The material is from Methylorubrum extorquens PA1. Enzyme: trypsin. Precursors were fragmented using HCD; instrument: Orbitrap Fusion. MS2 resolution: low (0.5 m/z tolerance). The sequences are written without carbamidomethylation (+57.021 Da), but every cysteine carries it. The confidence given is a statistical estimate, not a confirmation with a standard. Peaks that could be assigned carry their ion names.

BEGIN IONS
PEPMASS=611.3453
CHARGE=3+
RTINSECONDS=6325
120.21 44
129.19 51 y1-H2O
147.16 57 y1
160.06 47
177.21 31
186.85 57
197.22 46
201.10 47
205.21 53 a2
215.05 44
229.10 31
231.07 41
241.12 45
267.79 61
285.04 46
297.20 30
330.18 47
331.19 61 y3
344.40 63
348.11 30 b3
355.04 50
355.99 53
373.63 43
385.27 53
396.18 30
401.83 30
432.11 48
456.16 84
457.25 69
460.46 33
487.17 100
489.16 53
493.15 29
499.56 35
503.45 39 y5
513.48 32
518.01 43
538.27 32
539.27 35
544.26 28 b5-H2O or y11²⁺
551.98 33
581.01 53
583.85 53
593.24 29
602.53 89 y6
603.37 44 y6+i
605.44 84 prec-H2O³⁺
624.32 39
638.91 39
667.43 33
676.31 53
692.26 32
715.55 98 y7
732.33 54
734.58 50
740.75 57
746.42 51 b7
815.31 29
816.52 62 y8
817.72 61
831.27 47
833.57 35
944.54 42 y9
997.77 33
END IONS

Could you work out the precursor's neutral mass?
By the relation M = (m/z − 1.00728) × 3, M is 1831.014 Da.

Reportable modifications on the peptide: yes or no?
The answer is no.

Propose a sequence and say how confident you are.
MTDLTLAAAQTLVATALK (very high)

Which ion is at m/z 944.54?
The peak at m/z 944.54 is assigned to y9, which represents the last 9 residues (QTLVATALK), charge 1+.

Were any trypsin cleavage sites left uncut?
There are none.

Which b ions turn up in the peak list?
b3 and b7.